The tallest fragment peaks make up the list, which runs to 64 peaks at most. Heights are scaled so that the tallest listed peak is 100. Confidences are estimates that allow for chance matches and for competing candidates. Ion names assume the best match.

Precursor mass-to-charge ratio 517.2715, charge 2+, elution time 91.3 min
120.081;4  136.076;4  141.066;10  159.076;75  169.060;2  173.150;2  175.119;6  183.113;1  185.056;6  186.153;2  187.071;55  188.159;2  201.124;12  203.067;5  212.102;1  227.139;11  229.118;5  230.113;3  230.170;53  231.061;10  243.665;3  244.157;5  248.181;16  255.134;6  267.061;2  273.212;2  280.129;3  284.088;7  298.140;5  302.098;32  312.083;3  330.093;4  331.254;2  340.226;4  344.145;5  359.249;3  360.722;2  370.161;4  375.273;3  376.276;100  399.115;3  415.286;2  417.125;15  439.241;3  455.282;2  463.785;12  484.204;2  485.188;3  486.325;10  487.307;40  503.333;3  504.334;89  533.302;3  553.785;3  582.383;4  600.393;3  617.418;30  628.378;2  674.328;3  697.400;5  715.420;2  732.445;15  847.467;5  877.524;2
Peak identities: 159.076 [a2], 169.060 [b2-H2O], 187.071 [b2], 201.124 [DL-CO internal], 203.067 [DD-CO internal], 229.118 [DL internal], 230.170 [intact tag], 231.061 [DD internal], 284.088 [b3-H2O], 302.098 [b3], 344.145 [DDL internal], 359.249 [y1-NH3], 376.276 [y1], 399.115 [b4-H2O], 417.125 [b4], 486.325 [y2-H2O], 487.307 [y2-NH3], 504.334 [y2], 600.393 [y3-NH3], 617.418 [y3], 715.420 [y4-NH3], 732.445 [y4], 847.467 [y5]
Candidates:
- DADDLQK(tmt)	almost certain
Modified residues: a TMT 6/10/11-plex tag on K7 | Chemical formula: C40[13C]4H73N10[15N]O17 | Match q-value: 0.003 | Species: Homo sapiens | Order taken from the database: D1-A2

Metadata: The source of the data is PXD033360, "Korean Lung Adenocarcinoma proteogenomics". The sample under study is from Homo sapiens. Sample conditions: material: lung tissue; clinical group: never-smoker lung adenocarcinoma without EGFR or ALK alteration; extract: tryptic peptides, high-pH reversed-phase fraction, global proteome; fraction: 19. For digestion, trypsin was used. For these measurements the instrument was Q Exactive and fragmentation was done by HCD.